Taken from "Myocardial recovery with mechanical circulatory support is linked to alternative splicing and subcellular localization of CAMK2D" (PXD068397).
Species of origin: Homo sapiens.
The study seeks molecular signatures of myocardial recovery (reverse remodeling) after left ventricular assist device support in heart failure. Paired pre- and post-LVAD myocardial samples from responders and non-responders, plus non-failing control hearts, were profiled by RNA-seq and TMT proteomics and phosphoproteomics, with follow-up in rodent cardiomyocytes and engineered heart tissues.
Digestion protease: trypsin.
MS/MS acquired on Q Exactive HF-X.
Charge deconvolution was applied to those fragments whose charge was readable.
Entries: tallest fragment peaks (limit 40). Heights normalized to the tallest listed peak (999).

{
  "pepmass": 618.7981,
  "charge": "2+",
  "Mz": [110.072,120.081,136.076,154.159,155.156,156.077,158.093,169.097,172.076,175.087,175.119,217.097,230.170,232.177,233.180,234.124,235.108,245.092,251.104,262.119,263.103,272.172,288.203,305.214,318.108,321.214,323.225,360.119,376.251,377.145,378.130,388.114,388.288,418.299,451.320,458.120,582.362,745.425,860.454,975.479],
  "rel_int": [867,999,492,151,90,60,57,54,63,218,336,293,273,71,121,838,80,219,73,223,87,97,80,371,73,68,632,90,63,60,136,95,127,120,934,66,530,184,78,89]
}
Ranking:
- NFDDYMK[+304.2071] [99%]
Modifications: a TMTpro tag on K7 | Molecular formula: C49[13C]7H82N10[15N]2O17S | Bonds covered: 5 of 6 | Observed mass: 1235.582 Da | Residues whose order the peaks leave open: N1-F2
Fragment matches:
- Imm-F, 120.08
- Imm-Y, 136.08
- a(2), 234.12
- internal FD-CO, 235.11
- b(2)-NH3, 245.09
- b(2), 262.12
- internal FD, 263.10
- tag ion, 305.21
- b(3)-NH3, 360.12
- b(3), 377.15
- internal FDD, 378.13
- y(1), 451.32
- y(2), 582.36
- y(3), 745.43
- y(4), 860.45
- y(5), 975.48